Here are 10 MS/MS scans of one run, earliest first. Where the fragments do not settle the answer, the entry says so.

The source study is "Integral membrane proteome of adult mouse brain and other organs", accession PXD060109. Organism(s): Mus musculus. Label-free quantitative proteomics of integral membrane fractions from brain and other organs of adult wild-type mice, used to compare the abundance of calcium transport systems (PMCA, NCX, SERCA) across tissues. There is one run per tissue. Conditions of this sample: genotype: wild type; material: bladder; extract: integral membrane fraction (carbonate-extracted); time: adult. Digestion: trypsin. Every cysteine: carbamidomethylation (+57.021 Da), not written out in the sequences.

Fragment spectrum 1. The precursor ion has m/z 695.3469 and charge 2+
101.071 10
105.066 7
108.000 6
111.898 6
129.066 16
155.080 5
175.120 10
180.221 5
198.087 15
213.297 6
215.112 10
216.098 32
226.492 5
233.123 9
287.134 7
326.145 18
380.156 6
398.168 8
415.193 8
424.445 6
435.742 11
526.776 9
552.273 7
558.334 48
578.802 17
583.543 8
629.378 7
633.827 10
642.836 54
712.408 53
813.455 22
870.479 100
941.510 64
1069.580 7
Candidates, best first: unidentified

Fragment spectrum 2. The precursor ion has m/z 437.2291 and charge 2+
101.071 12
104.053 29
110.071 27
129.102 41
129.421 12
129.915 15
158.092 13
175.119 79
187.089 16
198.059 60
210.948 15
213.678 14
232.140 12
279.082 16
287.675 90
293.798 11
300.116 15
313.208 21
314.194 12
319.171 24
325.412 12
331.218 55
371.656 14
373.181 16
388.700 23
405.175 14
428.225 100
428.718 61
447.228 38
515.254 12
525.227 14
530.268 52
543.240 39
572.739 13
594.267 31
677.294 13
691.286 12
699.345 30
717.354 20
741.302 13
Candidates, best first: no confident match

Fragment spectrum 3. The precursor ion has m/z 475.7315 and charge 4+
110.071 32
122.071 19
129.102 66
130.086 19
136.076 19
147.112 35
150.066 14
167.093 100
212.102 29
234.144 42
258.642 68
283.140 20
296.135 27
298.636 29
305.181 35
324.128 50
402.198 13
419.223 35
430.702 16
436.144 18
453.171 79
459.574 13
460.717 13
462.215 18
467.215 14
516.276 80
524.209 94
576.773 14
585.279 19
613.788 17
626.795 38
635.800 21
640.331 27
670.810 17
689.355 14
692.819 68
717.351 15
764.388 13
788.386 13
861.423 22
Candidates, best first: none found

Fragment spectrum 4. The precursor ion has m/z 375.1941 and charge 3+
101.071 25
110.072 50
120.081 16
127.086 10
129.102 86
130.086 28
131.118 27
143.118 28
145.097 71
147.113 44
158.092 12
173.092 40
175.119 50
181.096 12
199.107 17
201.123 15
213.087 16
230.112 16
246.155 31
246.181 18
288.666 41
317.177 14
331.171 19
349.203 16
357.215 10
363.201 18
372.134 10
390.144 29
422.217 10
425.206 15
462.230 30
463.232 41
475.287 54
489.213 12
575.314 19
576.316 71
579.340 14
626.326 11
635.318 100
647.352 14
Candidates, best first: not identified

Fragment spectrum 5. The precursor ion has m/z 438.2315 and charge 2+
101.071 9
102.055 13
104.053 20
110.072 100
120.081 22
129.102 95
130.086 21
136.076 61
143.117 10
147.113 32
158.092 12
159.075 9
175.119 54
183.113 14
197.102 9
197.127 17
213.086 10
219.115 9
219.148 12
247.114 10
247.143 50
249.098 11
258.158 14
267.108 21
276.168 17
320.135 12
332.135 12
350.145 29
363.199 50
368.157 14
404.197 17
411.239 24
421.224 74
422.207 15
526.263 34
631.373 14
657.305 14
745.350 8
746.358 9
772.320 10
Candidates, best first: unknown

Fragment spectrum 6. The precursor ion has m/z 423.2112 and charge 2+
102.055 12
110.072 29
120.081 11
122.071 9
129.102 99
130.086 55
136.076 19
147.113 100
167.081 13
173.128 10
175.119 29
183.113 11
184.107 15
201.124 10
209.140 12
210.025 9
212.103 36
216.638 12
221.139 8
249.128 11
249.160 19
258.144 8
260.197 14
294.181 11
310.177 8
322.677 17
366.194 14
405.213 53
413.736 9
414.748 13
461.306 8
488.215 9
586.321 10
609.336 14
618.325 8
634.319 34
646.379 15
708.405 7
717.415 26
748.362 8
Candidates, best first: unknown

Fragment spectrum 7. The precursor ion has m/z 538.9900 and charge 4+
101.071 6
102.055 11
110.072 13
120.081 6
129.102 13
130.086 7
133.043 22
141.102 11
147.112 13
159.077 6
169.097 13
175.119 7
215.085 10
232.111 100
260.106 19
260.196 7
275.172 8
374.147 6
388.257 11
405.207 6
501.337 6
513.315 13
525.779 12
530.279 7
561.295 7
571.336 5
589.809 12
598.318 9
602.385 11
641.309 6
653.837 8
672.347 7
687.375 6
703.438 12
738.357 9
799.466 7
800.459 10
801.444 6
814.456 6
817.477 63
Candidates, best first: unknown
Several fragments fit a peptide of similar m/z: CVNTTLQIK/2 at m/z 538.79, with y1 147.112, b2 260.106, y2 260.196, b3 374.147, y3 388.257, y4 501.337, y5 602.385, y6 703.438, y7 817.477

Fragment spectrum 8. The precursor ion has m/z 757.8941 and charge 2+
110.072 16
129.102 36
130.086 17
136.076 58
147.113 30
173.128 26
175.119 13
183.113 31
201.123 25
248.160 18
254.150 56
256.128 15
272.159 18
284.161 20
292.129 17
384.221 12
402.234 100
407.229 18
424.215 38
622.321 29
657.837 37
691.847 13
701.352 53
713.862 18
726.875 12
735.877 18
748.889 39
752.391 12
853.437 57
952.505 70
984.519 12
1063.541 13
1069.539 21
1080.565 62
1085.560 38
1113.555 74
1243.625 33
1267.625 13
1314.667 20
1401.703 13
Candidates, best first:
* ISAWEGRREASPR (0.85)
* anything else (0.15)
Matched intensity: 37%; Source protein: DENN domain-containing protein 2B (Dennd2b, Q924W7); Species: Mus musculus
Assigned peaks:
110.072 16 unknown
129.102 36 unknown
130.086 17 unknown
136.076 58 unknown
147.113 30 unknown
173.128 26 a2
175.119 13 y1
183.113 31 b2-H2O
201.123 25 b2
248.160 18 unknown
254.150 56 b3-H2O
256.128 15 internal ASP
272.159 18 b3
284.161 20 unknown
292.129 17 unknown
384.221 12 unknown
402.234 100 unknown
407.229 18 unknown
424.215 38 unknown
622.321 29 b11++
657.837 37 y11++
691.847 13 unknown
701.352 53 y12++
713.862 18 unknown
726.875 12 unknown
735.877 18 unknown
748.889 39 precursor-H2O++
752.391 12 unknown
853.437 57 unknown
952.505 70 unknown
984.519 12 unknown
1063.541 13 unknown
1069.539 21 unknown
1080.565 62 unknown
1085.560 38 b9
1113.555 74 unknown
1243.625 33 b11
1267.625 13 unknown
1314.667 20 y11
1401.703 13 y12

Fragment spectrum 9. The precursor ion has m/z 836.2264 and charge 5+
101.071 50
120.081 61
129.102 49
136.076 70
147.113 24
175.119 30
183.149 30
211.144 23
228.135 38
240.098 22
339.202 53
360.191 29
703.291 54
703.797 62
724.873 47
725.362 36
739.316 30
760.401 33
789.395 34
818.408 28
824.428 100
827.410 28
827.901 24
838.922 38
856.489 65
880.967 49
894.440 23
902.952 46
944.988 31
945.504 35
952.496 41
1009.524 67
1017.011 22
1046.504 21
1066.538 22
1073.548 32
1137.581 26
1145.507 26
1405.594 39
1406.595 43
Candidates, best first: no reliable match

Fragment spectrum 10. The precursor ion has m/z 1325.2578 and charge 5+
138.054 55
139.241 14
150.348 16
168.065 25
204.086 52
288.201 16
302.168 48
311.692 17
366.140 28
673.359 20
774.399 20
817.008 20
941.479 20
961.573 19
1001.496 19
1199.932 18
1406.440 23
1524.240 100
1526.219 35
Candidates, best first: not identified